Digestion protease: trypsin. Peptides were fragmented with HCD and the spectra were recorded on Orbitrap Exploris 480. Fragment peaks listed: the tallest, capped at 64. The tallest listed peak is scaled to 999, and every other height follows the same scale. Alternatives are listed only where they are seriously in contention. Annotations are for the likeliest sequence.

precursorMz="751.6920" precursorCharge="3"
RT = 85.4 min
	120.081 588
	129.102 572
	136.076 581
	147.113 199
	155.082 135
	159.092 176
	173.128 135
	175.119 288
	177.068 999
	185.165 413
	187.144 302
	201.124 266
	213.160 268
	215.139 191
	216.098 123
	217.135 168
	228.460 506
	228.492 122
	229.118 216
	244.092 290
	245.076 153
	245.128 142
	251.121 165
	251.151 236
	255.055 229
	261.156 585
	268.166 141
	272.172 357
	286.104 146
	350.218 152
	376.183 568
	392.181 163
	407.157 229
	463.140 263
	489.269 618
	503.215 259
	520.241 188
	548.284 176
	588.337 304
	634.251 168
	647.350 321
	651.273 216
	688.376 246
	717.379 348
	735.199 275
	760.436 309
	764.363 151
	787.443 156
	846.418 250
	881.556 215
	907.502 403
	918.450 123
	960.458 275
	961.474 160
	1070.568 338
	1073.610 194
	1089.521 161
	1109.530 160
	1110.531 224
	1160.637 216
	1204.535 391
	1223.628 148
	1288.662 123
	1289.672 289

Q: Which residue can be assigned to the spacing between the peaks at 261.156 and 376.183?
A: The residue mass of aspartate (D) is 115.027, which matches the gap of 115.027.

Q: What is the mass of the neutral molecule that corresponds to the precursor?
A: Neutral mass: 2252.054 Da; formula: (m/z − 1.00728) × 3.

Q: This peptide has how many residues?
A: Number of residues: 20.

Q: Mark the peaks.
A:
- y5, 489.269
- y3, 261.156
- Y immonium, 136.076
- y1-H2O, 129.102
- y4, 376.183
- y11, 1204.535
- y7, 717.379
- y6, 588.337
- b2, 244.092
- y9, 960.458
- b4-NH3, 503.215
- y8, 846.418
- b3, 407.157
- y1, 147.113
- b4, 520.241
- b5-NH3, 634.251
- internal-DYL, 392.181
- b6, 764.363
- a2, 216.098
- b8-H2O, 918.450

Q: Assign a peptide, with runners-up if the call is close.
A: QDYLMLATLDENEEVIDGGK, probability 0.99

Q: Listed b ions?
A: b2, b3, b4 and b6.

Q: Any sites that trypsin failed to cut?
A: None were missed.

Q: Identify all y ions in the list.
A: y1, y3, y4, y5, y6, y7, y8, y9 and y11.

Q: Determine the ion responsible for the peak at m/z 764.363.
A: That peak, m/z 764.363, is b6: the first 6 residues (QDYLML), charge 1+.